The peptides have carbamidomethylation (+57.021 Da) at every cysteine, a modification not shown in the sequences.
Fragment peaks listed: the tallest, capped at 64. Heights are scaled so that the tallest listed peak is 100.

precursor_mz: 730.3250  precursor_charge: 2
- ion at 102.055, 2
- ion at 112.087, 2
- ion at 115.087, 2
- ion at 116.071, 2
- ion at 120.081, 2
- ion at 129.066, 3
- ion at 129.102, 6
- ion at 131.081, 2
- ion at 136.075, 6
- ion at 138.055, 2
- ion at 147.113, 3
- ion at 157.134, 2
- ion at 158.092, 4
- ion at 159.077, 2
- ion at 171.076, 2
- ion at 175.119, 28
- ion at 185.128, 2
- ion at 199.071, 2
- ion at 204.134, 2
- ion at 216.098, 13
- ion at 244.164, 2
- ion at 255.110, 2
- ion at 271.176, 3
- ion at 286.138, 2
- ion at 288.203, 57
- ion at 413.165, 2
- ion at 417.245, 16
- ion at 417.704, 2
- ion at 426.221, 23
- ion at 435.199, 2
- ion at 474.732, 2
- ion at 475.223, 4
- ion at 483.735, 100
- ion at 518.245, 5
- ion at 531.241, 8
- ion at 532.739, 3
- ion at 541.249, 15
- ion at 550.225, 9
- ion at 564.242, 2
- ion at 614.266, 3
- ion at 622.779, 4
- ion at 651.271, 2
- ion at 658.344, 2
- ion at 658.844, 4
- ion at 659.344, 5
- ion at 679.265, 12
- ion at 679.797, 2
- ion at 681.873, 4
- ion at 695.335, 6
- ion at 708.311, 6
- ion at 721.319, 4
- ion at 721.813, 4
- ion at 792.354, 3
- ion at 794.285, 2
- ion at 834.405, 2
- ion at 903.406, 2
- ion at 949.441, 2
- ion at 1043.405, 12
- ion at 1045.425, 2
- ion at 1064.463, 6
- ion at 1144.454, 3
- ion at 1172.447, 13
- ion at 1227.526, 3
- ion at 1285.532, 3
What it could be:
  TNYN[Deamidated]DRYDEIR, 0.99
PTMs: deamidation on N4
Chemical formula: C61H90N18O24
Calculated monoisotopic mass: 1458.6375 Da
Explained intensity: 79%
Bond coverage: 9 of 10
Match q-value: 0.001
From protein: Large ribosomal subunit protein eL8 (RPL7A, P62424)
Organism: Homo sapiens
Precursor neutral mass: 1458.635 Da
Residues the ladder does not order: Y7-D8
Fragment matches: 483.735 -> y7 2+, 288.203 -> y2, 175.119 -> y1, 426.221 -> y6 2+, 417.245 -> y3, 541.249 -> y8 2+, 1172.447 -> b9, 216.098 -> b2, 1043.405 -> b8, 550.225 -> internal YN[Deamidated]DR, 695.335 -> y5, 136.075 -> imm. Y, 1064.463 -> y8-NH3, 721.813 -> parent-NH3 2+, 158.092 -> y1-NH3, 475.223 -> y7-NH3 2+, 622.779 -> y9 2+, 721.319 -> parent-H2O 2+, 614.266 -> y9-NH3 2+, 1144.454 -> a9, 532.739 -> y8-NH3 2+, 271.176 -> y2-NH3, 1227.526 -> y9-NH3, 1285.532 -> b10, 112.087 -> imm. R-NH3, 102.055 -> imm. E, 834.405 -> y6-NH3, 949.441 -> y7-NH3, 564.242 -> internal RYDE, 199.071 -> b2-NH3, 417.704 -> y6-NH3 2+, 474.732 -> y7-H2O 2+, 435.199 -> internal DRY, 679.797 -> y10 2+

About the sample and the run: Material from Homo sapiens was analysed. Sample details: strain: VCaP; material: prostate cancer cell line. Digestion was done with trypsin. Instrument: Q Exactive Plus (fragmentation by HCD).